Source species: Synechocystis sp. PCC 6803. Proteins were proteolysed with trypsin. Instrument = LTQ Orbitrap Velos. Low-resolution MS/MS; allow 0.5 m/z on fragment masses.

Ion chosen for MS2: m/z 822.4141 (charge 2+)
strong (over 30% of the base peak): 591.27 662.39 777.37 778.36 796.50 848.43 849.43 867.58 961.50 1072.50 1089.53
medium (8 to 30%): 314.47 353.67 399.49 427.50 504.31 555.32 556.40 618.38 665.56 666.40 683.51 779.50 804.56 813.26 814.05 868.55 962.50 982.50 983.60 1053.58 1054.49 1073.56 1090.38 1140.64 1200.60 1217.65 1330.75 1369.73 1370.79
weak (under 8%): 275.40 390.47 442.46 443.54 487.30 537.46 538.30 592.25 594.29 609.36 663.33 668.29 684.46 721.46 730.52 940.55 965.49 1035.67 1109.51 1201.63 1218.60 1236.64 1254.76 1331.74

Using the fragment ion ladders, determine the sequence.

The precursor appears at m/z 822.4141 with charge 2+; its neutral mass is 1642.814 Da.

With water plus a proton (19.018) as the starting point, the y ladder from the C-terminus reads:
y2 275.40: +256.38 = tentatively K/Q + K/Q
y4 504.31: +228.91 = a mass that would fit D + N, or K/Q + T
y5 591.27: +86.96 = S
y6 662.39: +71.12 = A
y7 777.37: +114.98 = D
y8 848.43: +71.06 = A
y9 961.50: +113.07 = L/I
y10 1089.53: +128.03 = K/Q
y11 1217.65: +128.12 = K/Q
y12 1330.75: +113.10 = L/I
Last y ion to MH+: 313.07 = a stretch of undetermined residues

Reading from the N-terminal end, the b series starts at a proton (1.007):
b? 555.32: +554.31 = a stretch of undetermined residues
b? 683.51: +128.19 = K/Q
b? 796.50: +112.99 = L/I
b? 867.58: +71.08 = A
b? 982.50: +114.92 = D
b? 1053.58: +71.08 = A
b? 1140.64: +87.06 = S
b? 1254.76: +114.12 = N
b? 1369.73: +114.97 = D
What remains between the final b ion and the whole peptide (MH+, less water)? 256.08 = tentatively K/Q + K/Q

The steps fix [313.07 Da]L(K/Q)(K/Q)LADASND[256.38 Da], where a mass stands for residues that they leave open. L is written for L/I.

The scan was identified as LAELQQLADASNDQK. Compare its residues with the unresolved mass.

LAE accounts for the 313.07 gap (calc. 313.164).
QK accounts for the 256.38 gap (calc. 256.154).
Peptide mass: 1642.816 Da (calculated).

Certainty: 99%
Fragment ions: 275.40 is y2+, 487.30 is y4-NH3+, 504.31 is y4+, 537.46 is b5-H2O+, 538.30 is b5-NH3+, 555.32 is b5+, 591.27 is y5+, 592.25 is y5+ iso1, 609.36 is y11++, 662.39 is y6+, 663.33 is y6+ iso1, 683.51 is b6+, 684.46 is b6+ iso1, 721.46 is y13-H2O++, 730.52 is y13++, 777.37 is y7+, 778.36 is y7+ iso1, 796.50 is b7+, 813.26 is parent-H2O++, 848.43 is y8+, 849.43 is y8+ iso1, 867.58 is b8+, 868.55 is b8+ iso1, 961.50 is y9+, 962.50 is y9+ iso1, 965.49 is b9-NH3+, 982.50 is b9+, 983.60 is b9+ iso1, 1035.67 is b10-H2O+, 1053.58 is b10+, 1054.49 is b10+ iso1, 1072.50 is y10-NH3+, 1073.56 is y10-NH3+ iso1, 1089.53 is y10+, 1090.38 is y10+ iso1, 1140.64 is b11+, 1200.60 is y11-NH3+, 1201.63 is y11-NH3+ iso1, 1217.65 is y11+, 1218.60 is y11+ iso1, 1236.64 is b12-H2O+, 1254.76 is b12+, 1330.75 is y12+, 1331.74 is y12+ iso1, 1369.73 is b13+, 1370.79 is b13+ iso1